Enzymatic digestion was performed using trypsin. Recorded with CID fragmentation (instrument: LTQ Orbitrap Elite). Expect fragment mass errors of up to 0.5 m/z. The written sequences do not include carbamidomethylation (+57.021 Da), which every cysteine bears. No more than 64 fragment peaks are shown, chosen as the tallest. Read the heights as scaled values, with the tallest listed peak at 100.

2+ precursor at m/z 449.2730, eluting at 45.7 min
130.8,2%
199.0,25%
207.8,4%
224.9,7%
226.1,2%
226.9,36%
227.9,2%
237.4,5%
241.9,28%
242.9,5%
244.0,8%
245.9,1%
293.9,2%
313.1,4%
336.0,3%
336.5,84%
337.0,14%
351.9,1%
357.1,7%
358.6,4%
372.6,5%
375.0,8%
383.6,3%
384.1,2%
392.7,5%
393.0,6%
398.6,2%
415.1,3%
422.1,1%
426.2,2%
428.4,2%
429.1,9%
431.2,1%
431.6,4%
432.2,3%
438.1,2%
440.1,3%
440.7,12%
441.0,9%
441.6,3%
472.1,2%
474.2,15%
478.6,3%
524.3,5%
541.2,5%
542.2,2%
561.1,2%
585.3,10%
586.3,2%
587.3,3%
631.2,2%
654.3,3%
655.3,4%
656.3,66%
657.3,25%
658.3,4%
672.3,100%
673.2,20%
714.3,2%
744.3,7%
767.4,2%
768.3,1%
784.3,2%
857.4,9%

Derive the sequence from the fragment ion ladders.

In neutral form, the 2+ precursor at m/z 449.2730 has a mass of 896.531 Da.

Reading the y ions from the C-terminus, with water plus a proton (19.018) as the start:
y2 244.0: +225.0 = perhaps K/Q + P (order unknown)
y3 357.1: +113.1 = L/I
y4 472.1: +115.0 = D
y5 585.3: +113.2 = L/I
y6 656.3: +71.0 = A
y7 784.3: +128.0 = K/Q
Subtract the last y ion from the whole peptide (MH+): 113.2 = L/I

b series, N-terminal end first, starting from the mass of a proton (1.007):
b2 241.9: +240.9 = perhaps K/Q + L/I (order unknown)
b3 313.1: +71.2 = A
b4 426.2: +113.1 = L/I
b5 541.2: +115.0 = D
b6 654.3: +113.1 = L/I
How far from the last b ion to MH+ minus water? 225.2 = perhaps K/Q + P (order unknown)

Putting the steps together: L(K/Q)ALDL{225.0}. This is not a full sequence. Any L could be I.

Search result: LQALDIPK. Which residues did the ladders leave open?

225.0 = PK (calculated 225.148)
Whole peptide: calculated 896.533 Da, measured 896.531.

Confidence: 99%
What each peak is: 244.0 = y2, 357.1 = y3, 472.1 = y4, 585.3 = y5, 656.3 = y6, 784.3 = y7, 392.7 = y7++, 241.9 = b2, 313.1 = b3, 426.2 = b4, 541.2 = b5, 654.3 = b6, 524.3 = b5-NH3, 441.0 = precursor-NH3++, 542.2 = b5 M+1, 586.3 = y5 M+1, 657.3 = y6 M+1